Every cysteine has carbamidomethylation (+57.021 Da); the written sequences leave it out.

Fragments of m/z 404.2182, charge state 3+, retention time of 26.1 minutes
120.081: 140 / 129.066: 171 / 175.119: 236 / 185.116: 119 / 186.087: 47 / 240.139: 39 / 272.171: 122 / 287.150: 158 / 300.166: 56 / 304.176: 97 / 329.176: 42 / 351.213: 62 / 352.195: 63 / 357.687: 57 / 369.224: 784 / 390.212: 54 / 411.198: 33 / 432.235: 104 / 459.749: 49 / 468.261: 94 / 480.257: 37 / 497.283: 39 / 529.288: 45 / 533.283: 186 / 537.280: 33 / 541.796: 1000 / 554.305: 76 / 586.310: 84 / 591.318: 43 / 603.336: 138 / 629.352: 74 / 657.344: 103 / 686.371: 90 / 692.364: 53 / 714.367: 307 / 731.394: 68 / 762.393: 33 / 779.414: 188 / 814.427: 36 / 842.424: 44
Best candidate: GAFRPGAGQPPR - 0.99
Formula: C53H83N19O14; Error: -3.2 ppm; Intensity explained: 89%; Source protein: Small muscular protein (SMPX, Q9UHP9); Protein positions: 23-34; Species: Homo sapiens; Observed mass: 1209.633 Da; Stretches of unproven order: G1-A2
Peak assignments: 120.08 is F immonium | 129.07 is b2 | 175.12 is y1 | 185.12 is y3^2+ | 186.09 is internal GQ | 272.17 is y2 | 304.18 is internal FR | 329.18 is b7^2+ | 351.21 is y3-H2O | 352.20 is y3-NH3 | 357.69 is b8^2+ | 369.22 is y3 | 390.21 is y8^2+ | 411.20 is internal PGAGQ | 432.24 is b4 | 459.75 is y9-NH3^2+ | 468.26 is y9^2+ | 480.26 is y4-NH3 | 497.28 is y4 | 529.29 is b5 | 533.28 is y10-NH3^2+ | 537.28 is y5-NH3 | 541.80 is y10^2+ | 554.31 is y5 | 586.31 is b6 | 629.35 is a7 | 657.34 is b7 | 686.37 is a8 | 714.37 is b8 | 762.39 is y8-NH3 | 779.41 is y8 | 814.43 is a9 | 842.42 is b9

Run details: The sample is from Homo sapiens. The technique used to fragment the peptides was HCD.